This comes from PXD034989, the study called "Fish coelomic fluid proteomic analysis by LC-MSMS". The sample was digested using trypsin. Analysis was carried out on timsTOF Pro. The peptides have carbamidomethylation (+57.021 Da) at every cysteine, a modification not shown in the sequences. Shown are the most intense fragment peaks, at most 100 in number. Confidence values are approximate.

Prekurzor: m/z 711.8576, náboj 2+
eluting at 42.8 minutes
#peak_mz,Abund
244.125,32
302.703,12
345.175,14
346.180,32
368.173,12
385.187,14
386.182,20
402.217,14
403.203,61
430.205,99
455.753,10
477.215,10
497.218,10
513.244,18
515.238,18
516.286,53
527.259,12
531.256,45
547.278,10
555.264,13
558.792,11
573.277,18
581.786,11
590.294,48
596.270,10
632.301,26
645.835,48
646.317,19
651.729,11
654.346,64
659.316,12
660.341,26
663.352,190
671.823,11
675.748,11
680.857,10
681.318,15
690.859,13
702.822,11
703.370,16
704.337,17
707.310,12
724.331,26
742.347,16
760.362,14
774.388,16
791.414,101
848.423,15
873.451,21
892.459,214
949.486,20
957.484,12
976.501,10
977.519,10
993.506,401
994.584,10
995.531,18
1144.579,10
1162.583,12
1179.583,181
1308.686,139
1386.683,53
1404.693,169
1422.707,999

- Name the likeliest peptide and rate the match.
  * DKWTTQFIGGNR (confident, 99%)

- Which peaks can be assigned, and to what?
  1422.707 -> p, 993.506 -> y9, 892.459 -> y8, 663.352 -> y6, 1179.583 -> y10, 791.414 -> y7, 430.205 -> b3, 654.346 -> y11^2+, 403.203 -> y4, 516.286 -> y5, 645.835 -> y11-17^2+, 590.294 -> y10^2+, 531.256 -> b4, 244.125 -> b2, 346.180 -> y3, 632.301 -> b5, 386.182 -> y4-17, 646.317 -> y6-17, 513.244 -> b4-18, 774.388 -> y7-17, 742.347 -> b6-18, 402.217 -> a3, 760.362 -> b6, 581.786 -> y10-17^2+

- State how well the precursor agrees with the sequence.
  We calculate m/z 711.8599, so the error is -3.2 ppm.

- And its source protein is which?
  Uncharacterized protein LOC113057291 (LOC113057291, A0A6P6LAH0, Carassius auratus), residues 143 to 154; number of other genes with the same peptide: 3.